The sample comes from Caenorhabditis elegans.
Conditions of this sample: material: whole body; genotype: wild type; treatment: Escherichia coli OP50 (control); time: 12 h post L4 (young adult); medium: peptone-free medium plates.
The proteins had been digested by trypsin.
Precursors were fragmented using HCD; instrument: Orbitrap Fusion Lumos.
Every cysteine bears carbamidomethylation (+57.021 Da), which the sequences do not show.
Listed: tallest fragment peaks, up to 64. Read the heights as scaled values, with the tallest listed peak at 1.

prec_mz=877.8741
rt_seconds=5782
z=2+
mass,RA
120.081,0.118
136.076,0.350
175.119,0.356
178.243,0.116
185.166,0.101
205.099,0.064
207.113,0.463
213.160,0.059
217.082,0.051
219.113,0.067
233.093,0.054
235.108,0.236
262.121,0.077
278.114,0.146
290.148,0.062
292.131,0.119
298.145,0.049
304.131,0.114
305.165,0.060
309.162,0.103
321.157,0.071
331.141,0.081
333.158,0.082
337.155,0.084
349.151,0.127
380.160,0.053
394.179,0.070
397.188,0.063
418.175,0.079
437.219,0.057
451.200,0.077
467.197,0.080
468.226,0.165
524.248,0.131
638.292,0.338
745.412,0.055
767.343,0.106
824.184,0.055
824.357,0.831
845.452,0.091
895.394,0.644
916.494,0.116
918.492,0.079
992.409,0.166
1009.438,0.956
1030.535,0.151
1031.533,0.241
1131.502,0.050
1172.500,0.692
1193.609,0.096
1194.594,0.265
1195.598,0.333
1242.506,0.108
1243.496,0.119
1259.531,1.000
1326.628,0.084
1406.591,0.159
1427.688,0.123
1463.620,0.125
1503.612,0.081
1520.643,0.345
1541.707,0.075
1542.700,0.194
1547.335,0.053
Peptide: AYGGFSYNAGENSFDR - 99%
Chemical formula: C77H103N21O27; Calculated mass: 1753.7332 Da; Precursor mass error: +0.2 ppm; Matched intensity: 68%; Backbone bonds with an ion: 14 of 15; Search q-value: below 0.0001; Taxon: Caenorhabditis elegans; Measured neutral mass: 1753.734 Da
Explained peaks: {"1259.53": "y(11)", "1009.44": "y(9)", "824.36": "y(7)", "1172.50": "y(10)", "895.39": "y(8)", "207.11": "a(2)", "175.12": "y(1)", "136.08": "imm(Y)", "1520.64": "y(14)", "638.29": "y(5)", "235.11": "b(2)", "992.41": "y(9)-NH3", "1406.59": "y(12)", "278.11": "YN internal", "524.25": "y(4)", "349.15": "b(4)", "1463.62": "y(13)", "292.13": "b(3)", "120.08": "imm(F)", "1242.51": "y(11)-NH3", "767.34": "y(6)", "331.14": "b(4)-H2O", "1503.61": "y(14)-NH3", "262.12": "GGF internal", "321.16": "a(4)", "205.10": "GF internal", "290.15": "y(2)", "437.22": "y(3)"}